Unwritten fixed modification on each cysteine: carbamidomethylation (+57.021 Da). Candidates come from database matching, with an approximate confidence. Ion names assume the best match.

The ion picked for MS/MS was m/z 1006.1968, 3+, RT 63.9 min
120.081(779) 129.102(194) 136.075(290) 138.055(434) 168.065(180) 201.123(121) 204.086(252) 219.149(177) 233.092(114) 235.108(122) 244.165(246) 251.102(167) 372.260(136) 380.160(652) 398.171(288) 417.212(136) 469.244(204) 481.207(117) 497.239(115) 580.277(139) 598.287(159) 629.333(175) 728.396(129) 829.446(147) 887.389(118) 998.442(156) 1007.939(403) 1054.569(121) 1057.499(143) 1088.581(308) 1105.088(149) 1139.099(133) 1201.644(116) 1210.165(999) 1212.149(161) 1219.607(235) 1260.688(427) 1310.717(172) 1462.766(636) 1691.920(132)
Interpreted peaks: 244.165 y2; 372.260 y3; 1462.766 y13; 1691.920 y15; 1054.569 y19 2+; 1105.088 y20 2+; 1210.165 y22 2+; 1260.688 y23 2+; 251.102 b2; 398.171 b3; 497.239 b4; 598.287 b5; 129.102 y1-H2O; 1201.644 y22-NH3 2+; 233.092 b2-H2O; 380.160 b3-H2O; 580.277 b5-H2O; 469.244 a4; 201.123 int. VT; 235.108 int. SF; 629.333 int. PLTSMV; 120.081 imm. F; 136.075 imm. Y
Match: YSFVTPLTSMVVTKPQGENTDVLHKPK
ID confidence: 0.90
Modifications: none | Elemental formula: C136H218N34O41S | Precursor mass error: -1.8 ppm | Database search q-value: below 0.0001 | Taxon: Dicentrarchus labrax | Precursor neutral mass: 3015.569 Da

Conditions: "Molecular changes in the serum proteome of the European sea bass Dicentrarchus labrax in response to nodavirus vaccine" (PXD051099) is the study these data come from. The sample was prepared from Dicentrarchus labrax. Recorded for this sample: material: blood serum. Protease for the digest: trypsin. Measured on Orbitrap Exploris 480.